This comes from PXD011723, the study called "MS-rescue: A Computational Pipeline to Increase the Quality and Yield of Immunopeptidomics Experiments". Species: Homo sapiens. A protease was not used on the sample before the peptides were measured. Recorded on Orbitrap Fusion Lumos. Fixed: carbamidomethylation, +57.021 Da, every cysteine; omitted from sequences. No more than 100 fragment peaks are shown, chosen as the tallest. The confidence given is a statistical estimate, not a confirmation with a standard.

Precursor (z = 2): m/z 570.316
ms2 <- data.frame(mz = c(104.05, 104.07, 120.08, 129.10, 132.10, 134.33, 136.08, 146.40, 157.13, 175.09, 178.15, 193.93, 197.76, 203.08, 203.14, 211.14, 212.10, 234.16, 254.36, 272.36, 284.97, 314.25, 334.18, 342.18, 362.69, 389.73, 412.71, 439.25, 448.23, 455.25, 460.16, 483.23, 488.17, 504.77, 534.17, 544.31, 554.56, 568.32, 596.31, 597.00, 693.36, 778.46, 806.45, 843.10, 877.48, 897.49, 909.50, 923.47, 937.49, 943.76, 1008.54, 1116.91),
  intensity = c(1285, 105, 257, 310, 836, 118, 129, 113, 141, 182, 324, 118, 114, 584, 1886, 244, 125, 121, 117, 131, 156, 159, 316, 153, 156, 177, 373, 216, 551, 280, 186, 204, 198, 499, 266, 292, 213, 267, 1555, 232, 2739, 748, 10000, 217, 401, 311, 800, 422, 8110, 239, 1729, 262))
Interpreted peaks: 806.45: b7, 937.49: b8, 693.36: b6, 203.14: y2, 596.31: b5, 104.05: imm. M, 132.10: y1, 909.50: a8, 778.46: a7, 203.08: int(MA), 504.77: b9++, 334.18: y3, 544.31: y5, 568.32: a5, 211.14: int(LP), 483.23: b4, 175.09: int(MA-CO), 342.18: int(PLM), 212.10: b2
ID: NPRDLPLMAL
How sure: secure
Competing matches: none
Explained intensity: 78% | Cleavages seen: 7 of 9 | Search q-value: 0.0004 | From protein: Thymidylate synthase (TYMS, P04818) | Neutral mass: 1138.617 Da | Order not fixed by the main ion series: N1-P2, R3-D4